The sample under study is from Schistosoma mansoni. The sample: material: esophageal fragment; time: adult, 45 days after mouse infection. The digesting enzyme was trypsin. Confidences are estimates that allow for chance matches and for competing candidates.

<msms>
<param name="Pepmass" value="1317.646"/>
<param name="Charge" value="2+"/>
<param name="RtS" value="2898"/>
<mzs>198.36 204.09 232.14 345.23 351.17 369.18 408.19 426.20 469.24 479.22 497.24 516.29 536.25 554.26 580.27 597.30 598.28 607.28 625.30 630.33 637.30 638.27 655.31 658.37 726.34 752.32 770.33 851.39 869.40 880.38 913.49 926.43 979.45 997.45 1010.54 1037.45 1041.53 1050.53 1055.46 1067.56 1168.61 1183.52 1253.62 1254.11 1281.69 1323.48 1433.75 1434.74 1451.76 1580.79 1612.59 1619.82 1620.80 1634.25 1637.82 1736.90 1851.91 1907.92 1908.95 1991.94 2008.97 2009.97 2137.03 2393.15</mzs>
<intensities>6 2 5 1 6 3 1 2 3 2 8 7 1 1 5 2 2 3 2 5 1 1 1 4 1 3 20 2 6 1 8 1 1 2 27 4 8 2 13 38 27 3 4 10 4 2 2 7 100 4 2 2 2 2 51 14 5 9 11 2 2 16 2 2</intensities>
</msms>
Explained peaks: 232.14 y2; 345.23 y3; 516.29 y5; 630.33 y6; 913.49 y9; 1010.54 y10; 1067.56 y11; 1168.61 y12; 1281.69 y13; 1451.76 y15; 1580.79 y16; 1637.82 y17; 1736.90 y18; 1851.91 y19; 1908.95 y20; 2009.97 y21; 2393.15 y26; 1253.62 y27++; 497.24 b6; 554.26 b7; 625.30 b8; 726.34 b9; 997.45 b12; 1183.52 b14; 1050.53 y11-NH3; 1433.75 y15-H2O; 1434.74 y15-NH3; 1619.82 y17-H2O; 1620.80 y17-NH3; 479.22 b6-H2O; 536.25 b7-H2O; 607.28 b8-H2O; 880.38 b11-H2O; 979.45 b12-H2O; 469.24 a6; 597.30 a8; 369.18 internal-P[Oxidation]GPT; 426.20 internal-P[Oxidation]GPTG; 1254.11 y27++ isotope
Proposed peptide: GAP[Oxidation]GPTGATGDVGEP[Oxidation]GLTGPP[Oxidation]GLNGNIGR (favoured)
Neutral mass: 2633.277 Da